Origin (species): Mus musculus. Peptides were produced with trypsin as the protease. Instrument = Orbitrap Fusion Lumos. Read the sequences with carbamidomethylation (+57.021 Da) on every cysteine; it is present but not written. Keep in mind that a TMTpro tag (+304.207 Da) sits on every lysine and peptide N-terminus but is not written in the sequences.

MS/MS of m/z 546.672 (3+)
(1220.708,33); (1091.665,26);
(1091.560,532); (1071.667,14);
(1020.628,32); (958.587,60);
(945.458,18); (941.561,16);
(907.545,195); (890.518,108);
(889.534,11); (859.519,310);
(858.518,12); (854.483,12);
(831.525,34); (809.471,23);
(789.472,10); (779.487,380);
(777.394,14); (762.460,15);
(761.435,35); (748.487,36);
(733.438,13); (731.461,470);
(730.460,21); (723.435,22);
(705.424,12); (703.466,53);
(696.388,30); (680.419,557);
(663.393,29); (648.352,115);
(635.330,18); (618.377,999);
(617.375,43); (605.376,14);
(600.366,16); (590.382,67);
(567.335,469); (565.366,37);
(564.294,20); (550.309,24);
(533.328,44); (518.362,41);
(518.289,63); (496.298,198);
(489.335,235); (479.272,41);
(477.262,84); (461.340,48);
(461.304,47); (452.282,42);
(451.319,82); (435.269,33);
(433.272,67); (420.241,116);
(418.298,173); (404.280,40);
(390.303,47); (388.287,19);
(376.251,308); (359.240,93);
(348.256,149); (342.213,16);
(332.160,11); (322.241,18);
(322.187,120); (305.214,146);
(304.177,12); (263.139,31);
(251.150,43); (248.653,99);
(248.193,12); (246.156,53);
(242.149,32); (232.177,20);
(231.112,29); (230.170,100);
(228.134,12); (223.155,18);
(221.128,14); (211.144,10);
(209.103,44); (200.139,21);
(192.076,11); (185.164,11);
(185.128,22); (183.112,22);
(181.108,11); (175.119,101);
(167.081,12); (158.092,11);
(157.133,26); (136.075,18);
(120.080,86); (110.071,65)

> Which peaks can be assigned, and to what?
175.12 -> y1 +R, 246.16 -> y2 +A, 359.24 -> y3 +L, 496.30 -> y4 +H, 248.65 -> y4^2+, 567.34 -> y5 +A, 680.42 -> y6 +L, 779.49 -> y7 +V, 907.55 -> y8 +Q, 1020.63 -> y9 +L, 1091.67 -> y10 +A, 1220.71 -> y11 +E, 418.30 -> b1 +L, 618.38 -> b3 +EA, 731.46 -> b4 +L, 859.52 -> b5 +Q, 958.59 -> b6 +V, 1071.67 -> b7 +L, 158.09 -> y1-NH3, 342.21 -> y3-NH3, 479.27 -> y4-NH3, 550.31 -> y5-NH3, 663.39 -> y6-NH3, 762.46 -> y7-NH3, 890.52 -> y8-NH3, 600.37 -> b3-H2O, 941.56 -> b6-NH3, 390.30 -> a1, 590.38 -> a3, 703.47 -> a4, 831.53 -> a5, 157.13 -> int. AL-CO, 181.11 -> int. AH-CO, 185.13 -> int. AL, 200.14 -> int. QV-CO, 209.10 -> int. AH, 223.16 -> int. HL-CO, 228.13 -> int. QV, 242.15 -> int. LQ, 251.15 -> int. HL, 322.19 -> int. LAH, 435.27 -> int. LAHL, 110.07 -> H immonium, 305.21 -> intact tag

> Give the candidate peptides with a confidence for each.
LEALQVLAHLAR
Confidence: confident, 99%

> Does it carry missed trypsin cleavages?
No.

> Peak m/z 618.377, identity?
m/z 618.377 is due to b3, that is, the first 3 residues (LEA), charge 1+.